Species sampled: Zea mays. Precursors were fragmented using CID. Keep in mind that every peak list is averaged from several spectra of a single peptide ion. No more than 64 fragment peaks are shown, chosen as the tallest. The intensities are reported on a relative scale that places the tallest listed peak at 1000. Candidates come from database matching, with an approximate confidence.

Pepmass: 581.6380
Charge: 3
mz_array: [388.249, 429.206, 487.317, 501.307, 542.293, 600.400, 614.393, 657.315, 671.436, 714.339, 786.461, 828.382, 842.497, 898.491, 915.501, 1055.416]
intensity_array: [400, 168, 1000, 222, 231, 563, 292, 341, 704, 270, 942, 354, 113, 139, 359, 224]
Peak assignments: 388.25 is y4, 487.32 is y5 +V, 600.40 is y6 +I, 671.44 is y7 +A, 786.46 is y8 +D, 915.50 is y9 +E, 429.21 is b4, 542.29 is b5 +L, 657.32 is b6 +D, 714.34 is b7 +G, 828.38 is b8 +N, 1055.42 is b10-NH3
What it could be:
#1 PIMSLDGNEDAIVGALK, firm
Molecular formula: C75H127N19O26S
Share of listed intensity explained: 88%